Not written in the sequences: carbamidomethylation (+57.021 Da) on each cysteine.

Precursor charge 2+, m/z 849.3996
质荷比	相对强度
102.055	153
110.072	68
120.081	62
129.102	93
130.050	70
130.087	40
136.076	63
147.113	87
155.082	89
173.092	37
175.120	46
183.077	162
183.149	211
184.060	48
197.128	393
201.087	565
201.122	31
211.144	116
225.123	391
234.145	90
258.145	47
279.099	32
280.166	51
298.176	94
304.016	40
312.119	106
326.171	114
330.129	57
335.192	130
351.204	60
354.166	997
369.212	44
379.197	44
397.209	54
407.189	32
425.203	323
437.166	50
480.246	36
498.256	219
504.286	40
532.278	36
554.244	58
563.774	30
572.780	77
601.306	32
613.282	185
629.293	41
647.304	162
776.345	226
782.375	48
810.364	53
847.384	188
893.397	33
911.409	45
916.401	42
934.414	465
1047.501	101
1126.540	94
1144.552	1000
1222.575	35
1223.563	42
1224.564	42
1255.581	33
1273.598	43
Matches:
#1 (-17.03)-QIEAEPLSAYDYTSK - very strong
Modified residues: cyclisation to pyroglutamate on the N-terminus
Calculated mass: 1696.7832 Da
Share of listed intensity explained: 88%
Bonds covered: 13 of 14
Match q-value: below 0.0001
Observed mass: 1696.785 Da
Order not fixed by the main ion series: Q1-I2
Matched peaks:
* 102.06 = E immonium
* 129.10 = y1-H2O
* 130.09 = y1-NH3
* 136.08 = Y immonium
* 147.11 = y1
* 173.09 = int. EA-CO
* 183.08 = int. EA-H2O
* 183.15 = int. PL-CO
* 197.13 = a2
* 201.09 = int. EA
* 201.12 = int. LS
* 211.14 = int. PL
* 225.12 = b2
* 234.15 = y2
* 279.10 = int. YD
* 280.17 = int. PLS-H2O
* 298.18 = int. PLS
* 312.12 = int. EAE-H2O
* 326.17 = a3
* 330.13 = int. EAE
* 335.19 = y3
* 354.17 = b3
* 369.21 = int. PLSA
* 397.21 = a4
* 407.19 = b4-H2O
* 425.20 = b4
* 437.17 = int. SAYD
* 480.25 = y4-H2O
* 498.26 = y4
* 532.28 = int. PLSAY
* 554.24 = b5
* 563.77 = y10-H2O²⁺
* 572.78 = y10²⁺
* 613.28 = y5
* 647.30 = int. PLSAYD
* 776.35 = y6
* 847.38 = y7
* 916.40 = y8-H2O
* 934.41 = y8
* 1047.50 = y9
* 1126.54 = y10-H2O
* 1144.55 = y10
* 1255.58 = y11-H2O
* 1273.60 = y11

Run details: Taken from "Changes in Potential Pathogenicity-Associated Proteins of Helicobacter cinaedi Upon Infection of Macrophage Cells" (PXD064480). The sample material stems from Helicobacter cinaedi CCUG 18818 = ATCC BAA-847. Cleavage enzyme: trypsin. Spectrometer: Q Exactive HF.